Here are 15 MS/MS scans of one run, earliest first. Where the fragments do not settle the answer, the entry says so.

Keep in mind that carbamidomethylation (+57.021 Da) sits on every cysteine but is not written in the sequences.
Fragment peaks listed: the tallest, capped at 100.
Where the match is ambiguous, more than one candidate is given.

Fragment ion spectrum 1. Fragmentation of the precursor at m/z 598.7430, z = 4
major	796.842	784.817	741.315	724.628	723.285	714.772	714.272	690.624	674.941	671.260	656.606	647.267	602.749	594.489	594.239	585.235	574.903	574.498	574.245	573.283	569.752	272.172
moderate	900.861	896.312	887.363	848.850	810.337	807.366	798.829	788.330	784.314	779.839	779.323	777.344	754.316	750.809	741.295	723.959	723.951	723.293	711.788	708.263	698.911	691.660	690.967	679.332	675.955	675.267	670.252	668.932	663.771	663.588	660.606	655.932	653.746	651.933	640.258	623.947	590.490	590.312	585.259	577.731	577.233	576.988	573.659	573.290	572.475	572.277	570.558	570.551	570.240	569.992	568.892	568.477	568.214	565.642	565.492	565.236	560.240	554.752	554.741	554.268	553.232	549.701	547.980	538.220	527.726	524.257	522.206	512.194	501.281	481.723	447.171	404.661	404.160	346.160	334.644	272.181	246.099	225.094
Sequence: SHSDASVGSHSSTESEHGSSS(+79.97)PR, probability 70%; alternatively SHSDASVGSHSSTESEHGSS(+79.97)SPR, probability 20%; alternatively SHSDASVGSHSSTESEHGS(+79.97)SSPR, probability 10%
Matched peaks (best match):
272.172,y2
404.160,y7²⁺
447.171,int TESE
512.194,y9²⁺
522.206,y14³⁺
527.726,y10-H3PO4²⁺
568.214,y10-NH3²⁺
570.240,b12²⁺
572.277,y6-H3PO4
574.245,parent-H3PO4⁴⁺
574.498,parent-H3PO4⁴⁺ M+1
574.903,b17³⁺
594.239,parent-H2O⁴⁺
594.489,parent-NH3⁴⁺
651.933,b20³⁺
655.932,y19³⁺
670.252,y6
714.272,y13²⁺
714.772,y13²⁺ M+1
723.293,y21³⁺
741.315,b8
784.314,b16-H2O²⁺
784.817,b16-H2O²⁺ M+1
810.337,b9-H2O

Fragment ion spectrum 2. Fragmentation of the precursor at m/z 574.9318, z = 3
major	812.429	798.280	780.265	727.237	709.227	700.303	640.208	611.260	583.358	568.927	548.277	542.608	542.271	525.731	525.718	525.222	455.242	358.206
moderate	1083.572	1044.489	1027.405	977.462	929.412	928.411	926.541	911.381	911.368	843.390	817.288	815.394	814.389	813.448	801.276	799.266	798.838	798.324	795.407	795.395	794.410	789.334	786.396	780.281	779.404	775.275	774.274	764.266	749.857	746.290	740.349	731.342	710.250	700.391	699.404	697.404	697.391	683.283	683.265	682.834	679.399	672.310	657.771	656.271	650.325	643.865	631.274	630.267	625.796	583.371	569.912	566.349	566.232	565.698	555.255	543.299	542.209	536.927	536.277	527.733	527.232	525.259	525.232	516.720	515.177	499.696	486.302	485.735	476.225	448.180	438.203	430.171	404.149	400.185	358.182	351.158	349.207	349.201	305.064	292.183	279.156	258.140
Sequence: RNSS(+79.97)DSAIDNPKPNK, probability 85%; alternatively RNS(+79.97)SDSAIDNPKPNK, probability 10%
Monoisotopic mass: 1721.7734 Da
Matched peaks (best match):
292.183,y5²⁺
349.201,y6²⁺
358.182,b3
358.206,y3
486.302,y4
542.271,parent-H3PO4³⁺
542.608,parent-H3PO4³⁺ M+1
568.927,parent-H2O³⁺
583.358,y5
640.208,b5
682.834,b13-H3PO4²⁺
683.283,b12²⁺
697.404,y6
700.303,b7-H3PO4
709.227,b6-H2O
727.237,b6
780.265,b7-H2O
794.410,y7-H2O
795.395,y7-NH3
798.280,b7
812.429,y7
911.368,b8
928.411,b9-H3PO4
1083.572,y10

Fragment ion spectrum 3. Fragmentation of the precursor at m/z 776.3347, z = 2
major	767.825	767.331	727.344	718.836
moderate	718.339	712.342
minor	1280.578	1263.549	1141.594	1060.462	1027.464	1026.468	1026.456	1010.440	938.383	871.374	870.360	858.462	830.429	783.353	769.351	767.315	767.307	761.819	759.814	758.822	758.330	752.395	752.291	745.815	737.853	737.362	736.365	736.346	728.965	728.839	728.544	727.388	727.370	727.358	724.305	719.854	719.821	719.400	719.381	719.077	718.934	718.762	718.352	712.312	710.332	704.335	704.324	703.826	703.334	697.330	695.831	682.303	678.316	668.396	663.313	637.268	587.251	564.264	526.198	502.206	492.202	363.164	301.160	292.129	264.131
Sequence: QYAENYTRPS(+79.97)SR, probability 50%; alternatively QYAENYTRPSS(+79.97)R, probability 45%
Matched peaks (best match):
264.131,a2
292.129,b2
363.164,b3
492.202,b4
526.198,y4
663.313,y11-H3PO4²⁺
682.303,y5
712.312,y11²⁺
727.344,parent-H3PO4²⁺
752.291,b6-NH3
767.331,parent-H2O²⁺
767.825,parent-NH3²⁺
783.353,y6
870.360,b7
1026.468,b8
1060.462,y8

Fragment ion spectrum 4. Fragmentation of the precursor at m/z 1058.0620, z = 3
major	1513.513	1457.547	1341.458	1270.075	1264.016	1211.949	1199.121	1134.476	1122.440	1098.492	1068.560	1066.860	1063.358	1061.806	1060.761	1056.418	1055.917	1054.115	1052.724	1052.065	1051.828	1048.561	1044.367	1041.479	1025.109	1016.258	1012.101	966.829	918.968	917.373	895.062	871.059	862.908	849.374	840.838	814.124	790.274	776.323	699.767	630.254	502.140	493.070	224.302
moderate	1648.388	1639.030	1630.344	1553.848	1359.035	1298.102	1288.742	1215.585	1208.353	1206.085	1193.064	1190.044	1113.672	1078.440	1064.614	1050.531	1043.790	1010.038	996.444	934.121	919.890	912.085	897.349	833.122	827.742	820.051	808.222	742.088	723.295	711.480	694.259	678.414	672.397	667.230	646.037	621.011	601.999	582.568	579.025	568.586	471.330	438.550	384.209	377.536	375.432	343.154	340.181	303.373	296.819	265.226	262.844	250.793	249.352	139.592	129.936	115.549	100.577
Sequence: SGGNSY(+79.97)GSGGASYNPGSHGGY(+79.97)GGGSGGGSSYQGK, probability 45%; alternatively S(+79.97)GGNSYGSGGASYNPGSHGGY(+79.97)GGGSGGGSSYQGK, probability 5%
Matched peaks (best match):
699.767,y15²⁺
917.373,y20²⁺
1041.479,y12
1044.367,b12-H2O
1052.065,parent-H2O³⁺
1055.917,y22²⁺
1056.418,y22²⁺ M+1
1098.492,y13
1264.016,y28²⁺
1513.513,b33²⁺

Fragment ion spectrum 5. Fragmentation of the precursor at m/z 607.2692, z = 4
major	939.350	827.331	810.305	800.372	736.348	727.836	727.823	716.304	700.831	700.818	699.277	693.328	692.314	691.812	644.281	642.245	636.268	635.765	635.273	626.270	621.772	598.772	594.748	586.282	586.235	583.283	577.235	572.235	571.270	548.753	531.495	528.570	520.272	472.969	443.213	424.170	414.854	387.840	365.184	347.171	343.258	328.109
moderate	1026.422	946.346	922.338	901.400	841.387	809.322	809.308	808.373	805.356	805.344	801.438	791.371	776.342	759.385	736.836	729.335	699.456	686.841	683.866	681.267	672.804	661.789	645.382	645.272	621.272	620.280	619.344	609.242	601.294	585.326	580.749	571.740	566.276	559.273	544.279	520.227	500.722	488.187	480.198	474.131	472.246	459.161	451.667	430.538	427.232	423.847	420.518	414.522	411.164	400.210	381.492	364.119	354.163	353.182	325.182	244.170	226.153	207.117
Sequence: QESCSPHHPQVLAQQGSGSS(+79.97)PK, probability 80%; alternatively QESCSPHHPQVLAQQGSGS(+79.97)SPK, probability 5%
Matched peaks (best match):
244.170,y2
328.109,b3-NH3
365.184,y8-H3PO4²⁺
411.164,y3
544.279,y6-H3PO4
586.235,b10-NH3²⁺
594.748,b10²⁺
601.294,y7-H3PO4
635.273,b11-H2O²⁺
635.765,b11-NH3²⁺
636.268,b11-NH3²⁺ M+1
642.245,y6
644.281,b11²⁺
681.267,y7-H2O
691.812,b12-H2O²⁺
692.314,b12-NH3²⁺
699.277,y7
700.818,b12²⁺
727.823,b13-NH3²⁺
736.348,b13²⁺
791.371,b14-H2O²⁺
800.372,b14²⁺
809.322,y8-H2O
810.305,y8-NH3
827.331,y8
946.346,b8-NH3
1026.422,y10

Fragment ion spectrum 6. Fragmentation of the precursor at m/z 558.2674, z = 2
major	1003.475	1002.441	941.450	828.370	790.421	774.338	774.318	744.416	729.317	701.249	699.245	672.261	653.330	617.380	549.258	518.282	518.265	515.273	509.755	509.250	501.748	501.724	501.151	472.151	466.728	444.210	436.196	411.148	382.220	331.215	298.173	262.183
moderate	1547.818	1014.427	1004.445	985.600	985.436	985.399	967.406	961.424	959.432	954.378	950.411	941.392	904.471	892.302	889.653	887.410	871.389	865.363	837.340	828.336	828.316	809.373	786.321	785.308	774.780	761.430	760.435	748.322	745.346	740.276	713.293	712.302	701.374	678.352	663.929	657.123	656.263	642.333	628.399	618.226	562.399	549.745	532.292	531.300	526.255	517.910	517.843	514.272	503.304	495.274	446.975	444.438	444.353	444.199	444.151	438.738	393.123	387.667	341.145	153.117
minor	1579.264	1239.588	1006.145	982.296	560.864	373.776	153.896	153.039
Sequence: IDIY(+79.97)AERR, probability 99%
Monoisotopic mass: 1114.5172 Da
Matched peaks:
331.215,y2
387.667,y5²⁺
444.210,y6²⁺
501.724,y7²⁺
514.272,y4-NH3
531.300,y4
549.258,parent-H2O²⁺
549.745,parent-NH3²⁺
656.263,b5
774.338,y5
785.308,b6
887.410,y6
985.399,y7-NH3
1002.441,y7

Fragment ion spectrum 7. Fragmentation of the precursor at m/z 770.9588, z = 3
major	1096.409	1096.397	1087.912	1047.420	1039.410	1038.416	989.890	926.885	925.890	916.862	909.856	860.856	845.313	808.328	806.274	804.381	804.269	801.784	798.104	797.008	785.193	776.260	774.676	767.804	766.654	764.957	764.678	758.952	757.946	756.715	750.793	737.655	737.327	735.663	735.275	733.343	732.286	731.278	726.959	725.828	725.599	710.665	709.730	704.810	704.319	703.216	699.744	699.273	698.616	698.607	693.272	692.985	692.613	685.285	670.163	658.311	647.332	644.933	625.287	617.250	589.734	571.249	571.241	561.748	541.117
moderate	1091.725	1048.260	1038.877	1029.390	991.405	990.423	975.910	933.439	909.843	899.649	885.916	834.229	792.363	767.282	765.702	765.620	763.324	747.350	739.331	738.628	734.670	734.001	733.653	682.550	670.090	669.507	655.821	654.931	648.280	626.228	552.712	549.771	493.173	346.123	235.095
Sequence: ERDTS(+79.97)PDKGELVS(+79.97)DEEEDT, probability 75%; alternatively ERDT(+79.97)SPDKGELVS(+79.97)DEEEDT, probability 10%
Matched peaks (best match):
235.095,y2
346.123,y3-H2O
493.173,y4
571.249,b5-H3PO4
704.319,b12²⁺
764.957,parent-H2O³⁺
806.274,y7-H3PO4
845.313,b14²⁺
860.856,b15-H3PO4²⁺
909.843,b15²⁺
989.890,b17-H3PO4²⁺
991.405,b8-H2O
1038.877,b17²⁺
1047.420,b18-H3PO4²⁺
1096.397,b18²⁺

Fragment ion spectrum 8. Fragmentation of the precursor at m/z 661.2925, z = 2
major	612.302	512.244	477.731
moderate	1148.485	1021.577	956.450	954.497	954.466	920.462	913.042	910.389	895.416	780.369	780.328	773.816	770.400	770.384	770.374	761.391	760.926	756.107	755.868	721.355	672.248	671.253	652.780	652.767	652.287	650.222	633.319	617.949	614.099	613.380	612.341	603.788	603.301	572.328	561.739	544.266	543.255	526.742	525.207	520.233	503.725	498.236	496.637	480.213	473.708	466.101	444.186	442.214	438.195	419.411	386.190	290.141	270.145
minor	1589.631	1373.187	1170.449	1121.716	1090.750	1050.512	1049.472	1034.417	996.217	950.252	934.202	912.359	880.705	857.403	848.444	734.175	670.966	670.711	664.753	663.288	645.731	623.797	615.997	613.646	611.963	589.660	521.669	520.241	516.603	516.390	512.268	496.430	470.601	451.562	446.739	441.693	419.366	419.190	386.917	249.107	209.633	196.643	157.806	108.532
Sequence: SLS(+79.97)PSHLTEDR, probability 98%
Monoisotopic mass: 1320.5711 Da
Matched peaks:
270.145,b3-H3PO4
290.141,y2
419.190,y3
477.731,y8²⁺
512.244,y9-H3PO4²⁺
520.233,y4
612.302,parent-H3PO4²⁺
633.319,y5
652.287,parent-H2O²⁺
652.780,parent-NH3²⁺
671.253,b6-H2O
770.384,y6
857.403,y7
954.466,y8
1049.472,b10-H3PO4

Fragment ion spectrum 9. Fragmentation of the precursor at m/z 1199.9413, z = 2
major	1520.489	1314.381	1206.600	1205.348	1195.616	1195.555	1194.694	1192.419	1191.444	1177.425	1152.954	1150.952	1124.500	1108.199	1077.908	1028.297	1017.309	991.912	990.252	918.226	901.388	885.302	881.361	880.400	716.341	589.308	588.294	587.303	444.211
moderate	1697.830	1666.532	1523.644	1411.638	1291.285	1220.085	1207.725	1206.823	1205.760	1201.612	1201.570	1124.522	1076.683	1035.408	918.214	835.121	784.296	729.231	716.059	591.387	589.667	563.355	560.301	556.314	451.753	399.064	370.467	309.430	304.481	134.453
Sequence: EDSCSGSDAGS(+79.97)AAGSTYEPSPMR, probability 45%; alternatively EDSCSGS(+79.97)DAGSAAGSTYEPSPMR, probability 20%; alternatively EDSCS(+79.97)GSDAGSAAGSTYEPSPMR, probability 15%; alternatively EDS(+79.97)CSGSDAGSAAGSTYEPSPMR, probability 5%
Matched peaks (best match):
587.303,y5
716.341,y6
1077.908,y21²⁺
1124.500,y10
1150.952,parent-H3PO4²⁺
1177.425,b13-H3PO4
1191.444,parent-NH3²⁺
1195.555,y11
1314.381,b14-H2O
1520.489,b16

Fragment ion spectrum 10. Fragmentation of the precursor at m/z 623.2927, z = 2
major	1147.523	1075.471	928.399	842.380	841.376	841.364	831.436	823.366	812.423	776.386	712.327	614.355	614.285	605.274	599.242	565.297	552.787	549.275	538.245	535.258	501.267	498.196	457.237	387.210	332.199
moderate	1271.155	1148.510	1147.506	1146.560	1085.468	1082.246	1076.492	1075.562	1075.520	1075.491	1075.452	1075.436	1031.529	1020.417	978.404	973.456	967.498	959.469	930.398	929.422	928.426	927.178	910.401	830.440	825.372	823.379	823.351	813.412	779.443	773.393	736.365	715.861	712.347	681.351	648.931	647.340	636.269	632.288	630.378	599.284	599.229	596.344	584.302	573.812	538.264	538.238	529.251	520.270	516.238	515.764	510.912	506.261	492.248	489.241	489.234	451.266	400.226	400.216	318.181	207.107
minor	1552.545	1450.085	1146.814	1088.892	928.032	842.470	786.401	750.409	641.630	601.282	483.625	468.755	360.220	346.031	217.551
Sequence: VAFSEITSPS(+79.97)K, probability 65%; alternatively VAFSEITS(+79.97)PSK, probability 35%
Matched peaks (best match):
318.181,b3
400.216,y4-H3PO4
498.196,y4
501.267,y5-H3PO4
538.238,y9²⁺
599.242,y5
614.285,parent-H2O²⁺
614.355,y6-H3PO4
647.340,b6
712.327,y6
823.366,y7-H2O
841.376,y7
842.380,y7 M+1
928.399,y8
1075.471,y9

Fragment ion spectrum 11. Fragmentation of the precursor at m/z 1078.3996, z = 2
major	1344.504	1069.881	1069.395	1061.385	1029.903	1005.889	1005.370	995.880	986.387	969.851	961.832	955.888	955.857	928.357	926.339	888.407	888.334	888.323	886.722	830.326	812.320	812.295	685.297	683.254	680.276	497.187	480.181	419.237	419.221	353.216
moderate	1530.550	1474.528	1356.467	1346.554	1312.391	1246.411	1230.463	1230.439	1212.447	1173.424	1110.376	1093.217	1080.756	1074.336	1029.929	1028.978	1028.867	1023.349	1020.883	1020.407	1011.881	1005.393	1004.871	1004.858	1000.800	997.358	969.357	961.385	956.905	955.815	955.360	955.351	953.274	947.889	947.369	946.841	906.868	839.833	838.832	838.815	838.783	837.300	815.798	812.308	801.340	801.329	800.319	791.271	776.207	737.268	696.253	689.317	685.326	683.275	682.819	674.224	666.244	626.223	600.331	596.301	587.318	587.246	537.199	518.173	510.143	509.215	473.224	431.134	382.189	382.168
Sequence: YAALS(+79.97)VDGEDENEGEDYAE, probability 65%; alternatively Y(+79.97)AALSVDGEDENEGEDYAE, probability 30%
Matched peaks (best match):
382.168,y3
419.237,b4
497.187,y4
587.318,b6-H3PO4
626.223,y5
683.254,y6
685.297,b6
800.319,b7
812.295,y7
888.407,b9-H3PO4
926.339,y8
986.387,b9
1069.395,parent-H2O²⁺
1069.881,parent-NH3²⁺
1212.447,b11-H2O
1230.463,b11
1344.504,b12
1356.467,y12
1530.550,b14

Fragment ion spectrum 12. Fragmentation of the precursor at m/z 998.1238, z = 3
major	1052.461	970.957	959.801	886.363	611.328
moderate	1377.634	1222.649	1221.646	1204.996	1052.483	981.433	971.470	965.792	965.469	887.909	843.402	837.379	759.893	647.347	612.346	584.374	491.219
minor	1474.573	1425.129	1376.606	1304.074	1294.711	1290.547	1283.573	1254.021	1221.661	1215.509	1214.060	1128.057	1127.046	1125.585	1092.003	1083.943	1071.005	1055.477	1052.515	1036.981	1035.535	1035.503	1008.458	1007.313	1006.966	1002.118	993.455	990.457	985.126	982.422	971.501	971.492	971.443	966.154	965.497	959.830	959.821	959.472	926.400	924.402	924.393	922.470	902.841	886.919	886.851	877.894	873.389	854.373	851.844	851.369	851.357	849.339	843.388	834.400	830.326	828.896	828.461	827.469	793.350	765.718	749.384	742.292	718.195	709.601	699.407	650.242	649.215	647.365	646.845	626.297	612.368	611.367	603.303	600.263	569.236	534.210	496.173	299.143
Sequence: SHVEDGDIAGAPASS(+79.97)PEAPPAEQDPVQLK, probability 80%; alternatively SHVEDGDIAGAPAS(+79.97)SPEAPPAEQDPVQLK, probability 10%
Matched peaks (best match):
491.219,b10²⁺
584.374,y5
611.328,y11²⁺
646.845,y12²⁺
699.407,y6
759.893,y14²⁺
827.469,y7
834.400,y15-H2O²⁺
837.379,b18-H3PO4²⁺
843.388,y15²⁺
877.894,y16-H2O²⁺
886.363,b18²⁺
886.919,y16²⁺
924.402,b9
965.469,parent-H3PO4³⁺
970.957,y18²⁺
981.433,b10
1052.461,b11
1127.046,y22²⁺
1204.996,b24²⁺
1221.646,y11
1222.649,y11 M+1
1376.606,b15-H3PO4
1474.573,b15

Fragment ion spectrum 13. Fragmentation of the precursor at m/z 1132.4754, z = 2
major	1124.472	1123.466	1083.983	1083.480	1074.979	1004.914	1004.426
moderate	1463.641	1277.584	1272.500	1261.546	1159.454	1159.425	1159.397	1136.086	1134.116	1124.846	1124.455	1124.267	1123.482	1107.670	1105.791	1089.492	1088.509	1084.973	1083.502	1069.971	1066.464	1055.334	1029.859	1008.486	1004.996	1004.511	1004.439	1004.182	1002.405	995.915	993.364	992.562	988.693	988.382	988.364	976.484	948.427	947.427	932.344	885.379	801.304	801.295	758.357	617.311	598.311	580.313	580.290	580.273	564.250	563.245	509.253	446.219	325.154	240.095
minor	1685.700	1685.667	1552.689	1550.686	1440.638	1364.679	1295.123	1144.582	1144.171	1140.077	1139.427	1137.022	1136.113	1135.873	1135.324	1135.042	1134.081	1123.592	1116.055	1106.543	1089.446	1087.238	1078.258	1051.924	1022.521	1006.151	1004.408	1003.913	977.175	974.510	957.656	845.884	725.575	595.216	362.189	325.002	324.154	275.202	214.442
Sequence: QQPPEPEWIGDGESTS(+79.97)PSDK, probability 75%; alternatively QQPPEPEWIGDGEST(+79.97)SPSDK, probability 5%
Matched peaks (best match):
240.095,b2-NH3
446.219,y4
563.245,b5-NH3
580.273,b5
595.216,y5-H2O
801.304,y7
995.915,y18-NH3²⁺
1004.408,y18²⁺
1083.480,parent-H3PO4²⁺
1088.509,b9-NH3
1123.466,parent-H2O²⁺
1159.425,y11
1272.500,y12
1277.584,b11
1463.641,b13
1550.686,b14

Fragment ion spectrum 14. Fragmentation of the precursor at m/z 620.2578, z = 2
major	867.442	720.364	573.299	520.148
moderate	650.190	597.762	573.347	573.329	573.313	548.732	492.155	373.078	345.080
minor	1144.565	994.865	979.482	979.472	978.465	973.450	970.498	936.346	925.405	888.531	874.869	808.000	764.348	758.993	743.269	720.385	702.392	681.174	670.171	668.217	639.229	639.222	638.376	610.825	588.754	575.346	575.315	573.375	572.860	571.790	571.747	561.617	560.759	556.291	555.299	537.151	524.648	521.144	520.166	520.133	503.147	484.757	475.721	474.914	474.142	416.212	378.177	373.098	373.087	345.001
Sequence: Y(+79.97)EFFPEATR, probability 90%
Monoisotopic mass: 1238.5009 Da
Matched peaks:
345.080,a2
373.078,b2
492.155,a3
520.148,b3
555.299,y5-H2O
573.299,y5
720.364,y6
867.442,y7
978.465,y8-H2O

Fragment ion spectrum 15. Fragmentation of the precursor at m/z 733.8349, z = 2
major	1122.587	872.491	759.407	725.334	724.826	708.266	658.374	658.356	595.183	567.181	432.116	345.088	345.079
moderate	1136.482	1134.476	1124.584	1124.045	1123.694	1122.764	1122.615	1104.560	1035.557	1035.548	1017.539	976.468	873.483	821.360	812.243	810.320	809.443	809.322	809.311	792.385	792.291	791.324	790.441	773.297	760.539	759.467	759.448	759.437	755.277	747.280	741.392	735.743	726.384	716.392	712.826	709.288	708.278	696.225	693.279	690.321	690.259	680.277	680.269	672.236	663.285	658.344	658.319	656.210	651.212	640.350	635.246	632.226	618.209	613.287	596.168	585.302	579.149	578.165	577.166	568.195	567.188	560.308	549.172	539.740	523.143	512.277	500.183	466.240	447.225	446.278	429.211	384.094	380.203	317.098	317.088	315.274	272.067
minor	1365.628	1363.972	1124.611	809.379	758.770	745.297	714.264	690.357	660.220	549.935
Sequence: TY(+79.97)SYLTPDLWK, probability 99%
Monoisotopic mass: 1465.6530 Da
Matched peaks:
317.088,a2
345.088,b2
380.203,y6²⁺
432.116,b3
446.278,y3
567.188,a4
577.166,b4-H2O
595.183,b4
640.350,y5-H2O
658.356,y5
680.269,a5
690.259,b5-H2O
708.266,b5
724.826,parent-H2O²⁺
725.334,parent-NH3²⁺
741.392,y6-H2O
759.407,y6
809.311,b6
872.491,y7
1017.539,y8-H2O
1035.548,y8
1104.560,y9-H2O
1122.587,y9
1134.476,b9
1365.628,y10

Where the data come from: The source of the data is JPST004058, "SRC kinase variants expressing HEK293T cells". The sample comes from Homo sapiens. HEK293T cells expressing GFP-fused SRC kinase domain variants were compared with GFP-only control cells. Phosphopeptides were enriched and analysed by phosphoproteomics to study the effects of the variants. Sample details: strain: HEK293T; material: cell lysate; extract: TiO2 phosphopeptide enrichment. The peptides come from proteins digested with trypsin.